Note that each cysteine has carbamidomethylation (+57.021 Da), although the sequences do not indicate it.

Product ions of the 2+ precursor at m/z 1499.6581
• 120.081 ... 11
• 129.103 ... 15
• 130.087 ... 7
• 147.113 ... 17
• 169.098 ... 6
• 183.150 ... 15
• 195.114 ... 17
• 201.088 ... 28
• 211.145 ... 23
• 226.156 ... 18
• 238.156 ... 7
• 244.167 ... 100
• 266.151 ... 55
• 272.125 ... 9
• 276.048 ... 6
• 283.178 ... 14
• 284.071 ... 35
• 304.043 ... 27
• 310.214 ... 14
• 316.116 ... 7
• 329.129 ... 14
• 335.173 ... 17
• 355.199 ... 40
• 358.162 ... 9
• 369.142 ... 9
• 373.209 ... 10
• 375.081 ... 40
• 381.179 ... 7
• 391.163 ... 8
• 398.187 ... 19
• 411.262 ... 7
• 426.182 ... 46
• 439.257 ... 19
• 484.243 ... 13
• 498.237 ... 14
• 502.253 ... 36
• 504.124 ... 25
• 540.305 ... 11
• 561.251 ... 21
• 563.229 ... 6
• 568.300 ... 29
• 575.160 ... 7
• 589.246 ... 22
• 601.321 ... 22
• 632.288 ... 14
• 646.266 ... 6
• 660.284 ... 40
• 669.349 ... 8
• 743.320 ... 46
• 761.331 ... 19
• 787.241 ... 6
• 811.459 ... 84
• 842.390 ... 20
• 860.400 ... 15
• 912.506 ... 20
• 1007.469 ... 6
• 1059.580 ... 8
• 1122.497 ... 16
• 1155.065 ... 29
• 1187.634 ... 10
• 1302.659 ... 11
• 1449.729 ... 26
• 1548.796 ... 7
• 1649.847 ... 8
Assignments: none made
Best candidate: unknown

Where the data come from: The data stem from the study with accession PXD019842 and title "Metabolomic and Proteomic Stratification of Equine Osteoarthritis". Sampled organism(s): Equus caballus. Recorded for this sample: material: synovial fluid; extract: native (no depletion). The sample was digested using trypsin. Analysis was carried out on Q Exactive.